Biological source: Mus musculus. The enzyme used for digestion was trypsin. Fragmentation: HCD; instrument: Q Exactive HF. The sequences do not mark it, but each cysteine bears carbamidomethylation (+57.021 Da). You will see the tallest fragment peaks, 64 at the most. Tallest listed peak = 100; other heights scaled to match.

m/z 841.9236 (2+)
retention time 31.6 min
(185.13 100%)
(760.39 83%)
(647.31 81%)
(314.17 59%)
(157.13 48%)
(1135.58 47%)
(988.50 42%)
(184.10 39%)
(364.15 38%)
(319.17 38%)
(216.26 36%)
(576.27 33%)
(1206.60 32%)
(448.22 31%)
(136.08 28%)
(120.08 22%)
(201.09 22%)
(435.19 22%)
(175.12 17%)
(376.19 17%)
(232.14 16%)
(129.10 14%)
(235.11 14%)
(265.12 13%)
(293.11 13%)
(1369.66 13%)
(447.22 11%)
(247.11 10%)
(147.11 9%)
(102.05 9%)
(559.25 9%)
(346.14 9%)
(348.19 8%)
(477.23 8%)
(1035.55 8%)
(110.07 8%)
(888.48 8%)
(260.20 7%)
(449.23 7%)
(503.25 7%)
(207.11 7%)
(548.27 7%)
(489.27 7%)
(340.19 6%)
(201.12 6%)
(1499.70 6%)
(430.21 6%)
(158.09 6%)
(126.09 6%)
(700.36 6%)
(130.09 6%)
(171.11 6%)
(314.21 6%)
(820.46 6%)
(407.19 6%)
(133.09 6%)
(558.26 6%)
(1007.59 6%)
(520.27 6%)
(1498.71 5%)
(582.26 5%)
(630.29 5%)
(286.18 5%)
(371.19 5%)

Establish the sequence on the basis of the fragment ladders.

The uncharged mass of the precursor at m/z 841.9236 (2+) is 1681.833 Da.

Stepping through the y ions from the C-terminus, beginning from water plus a proton (19.018):
y1 175.12: +156.10 = R
y2 232.14: +57.02 = G
y3 319.17: +87.03 = S
y4 448.22: +129.05 = E
y5 576.27: +128.05 = Q
y6 647.31: +71.04 = A
y7 760.39: +113.08 = L/I
y 988.50: +228.11 = possibly D + L/I, or E + V, or M + P
y 1135.58: +147.08 = F
y 1206.60: +71.02 = A
y 1369.66: +163.06 = Y
y 1498.71: +129.05 = E
End of the y ladder to MH+: 184.13 = possibly A + L/I

b series read N-terminus first; origin at a proton (1.007):
b2 185.13: +184.12 = possibly A + L/I
b3 314.17: +129.04 = E
b4 477.23: +163.06 = Y
b5 548.27: +71.04 = A

Result: <gap 184.12>EYAF<gap 228.11>LAQESGR, incomplete where a mass is shown. Any L could be I.

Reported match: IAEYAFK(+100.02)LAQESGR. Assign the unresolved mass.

IA weighs 184.121, for the gap of 184.12.
K(+100.02) weighs 228.111, for the gap of 228.11.
Peptide mass: 1681.831 Da (calculated).

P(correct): 0.99
Peak annotations: 175.12 is y(1) +R | 232.14 is y(2) +G | 319.17 is y(3) +S | 448.22 is y(4) +E | 576.27 is y(5) +Q | 647.31 is y(6) +A | 760.39 is y(7) +L | 988.50 is y(8) +K(+100.02) | 1135.58 is y(9) +F | 1206.60 is y(10) +A | 1369.66 is y(11) +Y | 1498.71 is y(12) +E | 185.13 is b(2) +IA | 314.17 is b(3) +E | 477.23 is b(4) +Y | 548.27 is b(5) +A | 158.09 is y(1)-NH3 | 430.21 is y(4)-H2O | 558.26 is y(5)-H2O | 559.25 is y(5)-NH3 | 630.29 is y(6)-NH3 | 157.13 is a(2) | 286.18 is a(3) | 520.27 is a(5) | 201.09 is internal-AE | 207.11 is internal-YA-CO | 235.11 is internal-YA | 265.12 is internal-EY-CO | 293.11 is internal-EY | 346.14 is internal-AEY-H2O | 348.19 is internal-FK(+100.02)-CO | 364.15 is internal-AEY | 376.19 is internal-FK(+100.02) | 435.19 is internal-AEYA | 447.22 is internal-AFK(+100.02) | 489.27 is internal-FK(+100.02)L | 102.05 is imm E | 120.08 is imm F | 136.08 is imm Y | 1499.70 is y(12) M+1